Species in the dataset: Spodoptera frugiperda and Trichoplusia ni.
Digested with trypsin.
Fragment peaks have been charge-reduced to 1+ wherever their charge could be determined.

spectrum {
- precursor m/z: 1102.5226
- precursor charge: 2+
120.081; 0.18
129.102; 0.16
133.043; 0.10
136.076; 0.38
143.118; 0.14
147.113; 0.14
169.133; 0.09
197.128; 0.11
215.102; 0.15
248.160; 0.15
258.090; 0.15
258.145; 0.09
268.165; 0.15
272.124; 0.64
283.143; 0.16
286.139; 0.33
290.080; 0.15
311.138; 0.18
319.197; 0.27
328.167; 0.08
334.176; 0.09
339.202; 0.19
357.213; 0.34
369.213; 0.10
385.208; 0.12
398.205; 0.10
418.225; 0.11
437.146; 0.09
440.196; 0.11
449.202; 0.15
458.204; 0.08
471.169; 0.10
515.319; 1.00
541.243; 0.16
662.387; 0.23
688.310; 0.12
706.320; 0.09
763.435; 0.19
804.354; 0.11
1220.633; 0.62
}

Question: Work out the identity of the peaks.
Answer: y1 +K 147.113, y2 +T 248.160, y3 +A 319.197, y5 +PV 515.319, y6 +F 662.387, y7 +T 763.435, y11 1220.633, b2 +VN(+0.98) 215.102, b3 +G 272.124, b4 +I 385.208, y1-H2O 129.102, a4 357.213, PV-CO internal 169.133, PV internal 197.128, PC(+57.02) internal 258.090, PVA internal 268.165, YF-CO internal 283.143, N(+0.98)GI internal 286.139, C(+57.02)E internal 290.080, YF internal 311.138, GIY internal 334.176, PVAT internal 369.213, FC(+57.02)E internal 437.146, N(+0.98)GIY internal 449.202, PC(+57.02)SL internal 458.204, YFC(+57.02) internal 471.169, PC(+57.02)SLTF internal 706.320, immonium F 120.081, immonium C(cam) 133.043, immonium Y 136.076

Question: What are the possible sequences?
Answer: VN(+0.98)GIYFC(+57.02)EPC(+57.02)SLTFPVATK
Certainty: 95%